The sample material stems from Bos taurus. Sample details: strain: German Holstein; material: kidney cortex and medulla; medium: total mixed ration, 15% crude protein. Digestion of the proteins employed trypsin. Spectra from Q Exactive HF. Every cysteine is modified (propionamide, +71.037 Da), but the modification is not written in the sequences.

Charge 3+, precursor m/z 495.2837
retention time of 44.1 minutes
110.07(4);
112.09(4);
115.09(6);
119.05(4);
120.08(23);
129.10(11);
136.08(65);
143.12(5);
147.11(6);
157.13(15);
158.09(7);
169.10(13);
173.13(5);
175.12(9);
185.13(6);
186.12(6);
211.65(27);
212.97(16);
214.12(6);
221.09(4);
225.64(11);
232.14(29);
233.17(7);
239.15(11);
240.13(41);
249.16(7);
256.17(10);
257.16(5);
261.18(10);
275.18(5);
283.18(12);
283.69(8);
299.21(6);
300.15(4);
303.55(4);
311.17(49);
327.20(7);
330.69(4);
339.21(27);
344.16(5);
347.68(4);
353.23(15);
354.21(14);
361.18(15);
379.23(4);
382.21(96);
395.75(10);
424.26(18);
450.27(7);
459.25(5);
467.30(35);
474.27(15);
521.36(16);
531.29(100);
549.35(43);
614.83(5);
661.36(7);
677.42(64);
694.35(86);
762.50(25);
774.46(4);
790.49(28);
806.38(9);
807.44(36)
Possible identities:
1. VRPPVQIYGIEGR (confidence 99%)
PTMs: none; Elemental formula: C67H110N20O18; Theoretical neutral mass: 1482.8307 Da; Intensity explained: 60%; Bonds covered: 11 of 12; Observed mass: 1482.829 Da; Termini: one end was not made by the enzyme; Order not fixed by the main ion series: V1-R2
Peaks accounted for:
110.07(4) (unassigned);
112.09(4) (imm(R-NH3));
115.09(6) (unassigned);
119.05(4) (unassigned);
120.08(23) (b2-NH3^2);
129.10(11) (unassigned);
136.08(65) (imm(Y));
143.12(5) (unassigned);
147.11(6) (unassigned);
157.13(15) (unassigned);
158.09(7) (y1-NH3);
169.10(13) (unassigned);
173.13(5) (unassigned);
175.12(9) (y1);
185.13(6) (unassigned);
186.12(6) (unassigned);
211.65(27) (unassigned);
212.97(16) (unassigned);
214.12(6) (unassigned);
221.09(4) (internal YG);
225.64(11) (b4^2);
232.14(29) (y2);
233.17(7) (unassigned);
239.15(11) (b2-NH3);
240.13(41) (unassigned);
249.16(7) (unassigned);
256.17(10) (b2);
257.16(5) (unassigned);
261.18(10) (unassigned);
275.18(5) (b5^2);
283.18(12) (unassigned);
283.69(8) (unassigned);
299.21(6) (unassigned);
300.15(4) (internal GIE);
303.55(4) (unassigned);
311.17(49) (unassigned);
327.20(7) (unassigned);
330.69(4) (b6-NH3^2);
339.21(27) (b6^2);
344.16(5) (y3-NH3);
347.68(4) (y6^2);
353.23(15) (b3);
354.21(14) (unassigned);
361.18(15) (y3);
379.23(4) (unassigned);
382.21(96) (unassigned);
395.75(10) (b7^2);
424.26(18) (unassigned);
450.27(7) (b4);
459.25(5) (y8-H2O^2);
467.30(35) (unassigned);
474.27(15) (y4);
521.36(16) (a5);
531.29(100) (y5);
549.35(43) (b5);
614.83(5) (y11^2);
661.36(7) (unassigned);
677.42(64) (b6);
694.35(86) (y6);
762.50(25) (a7);
774.46(4) (unassigned);
790.49(28) (b7);
806.38(9) (unassigned);
807.44(36) (y7)